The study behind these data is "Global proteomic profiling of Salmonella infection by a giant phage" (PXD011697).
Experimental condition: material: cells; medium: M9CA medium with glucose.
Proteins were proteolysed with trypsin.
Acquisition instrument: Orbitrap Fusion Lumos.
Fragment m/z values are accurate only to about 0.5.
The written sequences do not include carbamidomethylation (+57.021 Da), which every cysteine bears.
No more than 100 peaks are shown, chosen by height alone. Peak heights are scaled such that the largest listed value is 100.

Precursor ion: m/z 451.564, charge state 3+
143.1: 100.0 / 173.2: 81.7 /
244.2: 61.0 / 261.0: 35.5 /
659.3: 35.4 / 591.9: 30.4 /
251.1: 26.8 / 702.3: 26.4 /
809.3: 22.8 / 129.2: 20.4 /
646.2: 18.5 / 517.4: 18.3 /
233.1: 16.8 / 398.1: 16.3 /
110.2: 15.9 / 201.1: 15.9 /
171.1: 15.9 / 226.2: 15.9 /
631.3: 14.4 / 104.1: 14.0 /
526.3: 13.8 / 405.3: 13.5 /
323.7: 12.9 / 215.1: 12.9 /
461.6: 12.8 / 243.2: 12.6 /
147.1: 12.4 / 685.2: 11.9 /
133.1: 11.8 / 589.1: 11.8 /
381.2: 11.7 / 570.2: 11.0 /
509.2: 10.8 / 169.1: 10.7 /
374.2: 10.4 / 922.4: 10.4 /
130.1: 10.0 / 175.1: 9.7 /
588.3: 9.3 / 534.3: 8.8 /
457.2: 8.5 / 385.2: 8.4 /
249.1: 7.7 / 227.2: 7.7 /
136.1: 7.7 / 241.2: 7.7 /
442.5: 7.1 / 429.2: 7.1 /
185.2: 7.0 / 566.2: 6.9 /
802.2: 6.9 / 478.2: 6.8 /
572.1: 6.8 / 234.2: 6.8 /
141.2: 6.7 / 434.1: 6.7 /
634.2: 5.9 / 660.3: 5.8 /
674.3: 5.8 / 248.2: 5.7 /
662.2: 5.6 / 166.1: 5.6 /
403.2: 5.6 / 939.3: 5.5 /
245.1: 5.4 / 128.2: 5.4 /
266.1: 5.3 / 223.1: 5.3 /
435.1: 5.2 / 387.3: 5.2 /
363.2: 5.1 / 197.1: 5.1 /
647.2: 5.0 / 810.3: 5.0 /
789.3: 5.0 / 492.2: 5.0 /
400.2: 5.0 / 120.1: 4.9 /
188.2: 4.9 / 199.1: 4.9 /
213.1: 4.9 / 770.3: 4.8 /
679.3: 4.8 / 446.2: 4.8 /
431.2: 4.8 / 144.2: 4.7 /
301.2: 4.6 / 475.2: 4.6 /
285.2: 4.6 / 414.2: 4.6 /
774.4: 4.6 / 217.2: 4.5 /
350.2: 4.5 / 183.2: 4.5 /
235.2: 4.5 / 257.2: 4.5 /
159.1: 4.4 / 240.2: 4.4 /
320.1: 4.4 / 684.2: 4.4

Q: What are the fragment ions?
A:
147.1	y1
244.2	y2
381.2	y3
509.2	y4
646.2	y5
323.7	y5²⁺
809.3	y6
405.3	y6²⁺
922.4	y7
461.6	y7²⁺
591.9	y9²⁺
171.1	b2
431.2	b4
129.2	y1-H2O
226.2	y2-H2O
517.4	y8-H2O²⁺
143.1	a2
526.3	y8²⁺ or b5-H2O
104.1	immonium M
110.2	immonium H
136.1	immonium Y
647.2	y5 isotope
810.3	y6 isotope

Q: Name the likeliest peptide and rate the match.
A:
- GLMEIYHQHPK, probability 99%

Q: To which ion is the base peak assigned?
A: The annotation at m/z 143.1 is a2, which stands for the first 2 residues (GL), charge 1+, minus CO.

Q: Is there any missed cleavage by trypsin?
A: Missed cleavages: none.

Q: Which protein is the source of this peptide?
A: Uncharacterized protein (SPN3US_0178, G5DES1), residues 105 to 115.